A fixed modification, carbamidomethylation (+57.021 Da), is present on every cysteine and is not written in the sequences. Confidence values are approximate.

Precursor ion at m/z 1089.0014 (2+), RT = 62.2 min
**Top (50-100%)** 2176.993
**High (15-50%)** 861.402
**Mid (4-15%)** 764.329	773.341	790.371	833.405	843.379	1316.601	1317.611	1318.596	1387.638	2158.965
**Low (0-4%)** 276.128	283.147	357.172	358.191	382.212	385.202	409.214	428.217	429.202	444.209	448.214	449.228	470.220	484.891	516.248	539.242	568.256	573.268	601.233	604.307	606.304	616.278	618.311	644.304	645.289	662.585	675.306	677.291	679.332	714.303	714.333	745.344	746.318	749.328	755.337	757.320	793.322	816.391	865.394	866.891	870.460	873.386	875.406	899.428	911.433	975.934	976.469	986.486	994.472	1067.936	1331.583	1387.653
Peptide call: LNEASFQAPQGGNVCGVDWK
Probability: 0.90
Molecular formula: C94H141N27O31S
Calculated mass: 2176.0008 Da
Error: -5.7 ppm
Explained intensity: 62%
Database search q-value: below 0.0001
Precursor neutral mass: 2175.988 Da
Order not fixed by the main ion series: L1-E3, S5-Q7, P9-V14, G16-V17, D18-K20
Fragment assignments:
448.21: y3
604.31: y5
764.33: y6
1316.60: y12
1387.64: y13
875.41: y16(2+)
357.17: b3
428.22: b4
790.37: b7
861.40: b8
746.32: y6-H2O
866.89: y16-NH3(2+)
644.30: b6-H2O
645.29: b6-NH3
773.34: b7-NH3
2176.99: prec
1317.61: y12 13C

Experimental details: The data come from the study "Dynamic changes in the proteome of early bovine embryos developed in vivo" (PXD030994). Sample from Bos taurus. Experimental condition: strain: Holstein (donor dams); material: pooled embryos; setting: developed in vivo; time: 8-12 cell stage. enzyme=trypsin. The measurements were made on timsTOF Pro.